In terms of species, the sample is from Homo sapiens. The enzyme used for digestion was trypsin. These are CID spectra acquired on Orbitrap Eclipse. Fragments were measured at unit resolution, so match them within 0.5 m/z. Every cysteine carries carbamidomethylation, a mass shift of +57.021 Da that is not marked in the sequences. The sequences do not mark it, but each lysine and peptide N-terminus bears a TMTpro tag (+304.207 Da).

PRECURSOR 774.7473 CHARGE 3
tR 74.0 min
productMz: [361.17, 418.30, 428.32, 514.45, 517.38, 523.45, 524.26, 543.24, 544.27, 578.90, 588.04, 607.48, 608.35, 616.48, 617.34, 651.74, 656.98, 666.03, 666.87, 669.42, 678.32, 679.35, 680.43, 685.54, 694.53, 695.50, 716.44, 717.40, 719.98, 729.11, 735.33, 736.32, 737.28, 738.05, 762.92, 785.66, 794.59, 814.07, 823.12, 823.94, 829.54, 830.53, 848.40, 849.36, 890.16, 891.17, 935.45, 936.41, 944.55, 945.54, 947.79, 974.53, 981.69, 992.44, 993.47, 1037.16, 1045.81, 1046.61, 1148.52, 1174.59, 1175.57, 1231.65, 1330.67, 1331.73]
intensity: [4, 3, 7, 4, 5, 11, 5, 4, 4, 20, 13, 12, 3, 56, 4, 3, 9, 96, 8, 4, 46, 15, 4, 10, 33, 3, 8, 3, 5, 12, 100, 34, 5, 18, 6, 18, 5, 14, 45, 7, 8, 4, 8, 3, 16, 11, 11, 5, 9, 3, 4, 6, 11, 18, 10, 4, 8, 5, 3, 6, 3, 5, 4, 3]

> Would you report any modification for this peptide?
No, there is none to report.

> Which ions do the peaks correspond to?
y(3)+ (361.17) | b(1)+ (418.30) | b(2)+ (517.38) | b(7)++ (523.45) | b(8)++ (588.04) | b(9)++ (616.48) | b(10)-H2O++ (656.98) | b(10)++ (666.03) | y(6)+ (678.32) | y(6)+ isotope (679.35) | b(11)-H2O++ (685.54) | b(11)++ (694.53) | b(4)+ (716.44) | b(12)-H2O++ (729.11) | y(7)+ (735.33) | y(7)+ isotope (736.32) | b(12)++ (738.05) | b(13)-H2O++ (785.66) | b(13)++ (794.59) | b(14)-H2O++ (814.07) | b(14)++ (823.12) | b(5)+ (829.54) | b(5)+ isotope (830.53) | y(8)+ (848.40) | y(8)+ isotope (849.36) | y(9)+ (935.45) | y(9)+ isotope (936.41) | b(6)+ (944.55) | b(6)+ isotope (945.54) | b(17)++ (981.69) | y(10)+ (992.44) | y(10)+ isotope (993.47) | b(18)-H2O++ (1037.16) | y(12)+ (1148.52) | b(8)+ (1174.59) | b(8)+ isotope (1175.57) | b(9)+ (1231.65) | b(10)+ (1330.67) | b(10)+ isotope (1331.73)

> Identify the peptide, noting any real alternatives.
LVAQLDTEGVGSLGPGYEGR
Posterior probability: 0.99

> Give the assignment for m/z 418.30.
m/z 418.30 is identified as b(1)+, representing the first residue (L), charge 1+.

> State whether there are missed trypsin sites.
Missed cleavages: none.

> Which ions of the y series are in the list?
y3, y6, y7, y8, y9, y10 and y12.

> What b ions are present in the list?
b1, b2, b4, b5, b6, b7, b8, b9, b10, b11, b12, b13, b14 and b17.